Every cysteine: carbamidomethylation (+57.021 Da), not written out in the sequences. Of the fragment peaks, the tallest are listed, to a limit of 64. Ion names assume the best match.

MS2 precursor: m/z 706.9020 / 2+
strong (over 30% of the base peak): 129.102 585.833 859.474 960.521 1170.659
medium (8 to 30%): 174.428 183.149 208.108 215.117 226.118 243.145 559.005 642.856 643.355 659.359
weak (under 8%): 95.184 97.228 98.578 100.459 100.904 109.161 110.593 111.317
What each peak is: 659.36 is y5, 859.47 is y7 +SI, 960.52 is y8 +T, 1170.66 is y10 +PI, 585.83 is y10++, 642.86 is y11++ +N, 243.15 is b2 +KN, 226.12 is b2-NH3, 643.36 is y11++ 13C
Assignment: KNPITSIKNQNR 0.90
Monoisotopic mass: 1411.7896 Da
Bond coverage: 5 of 11
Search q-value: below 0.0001
Measured neutral mass: 1411.789 Da
Stretches of unproven order: P3-I4, S6-I7, K8-R12

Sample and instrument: organism=Prevotella intermedia ATCC 25611 = DSM 20706. The sample: strain: ATCC 25611. For digestion, trypsin was used. Recorded on Orbitrap Fusion Lumos.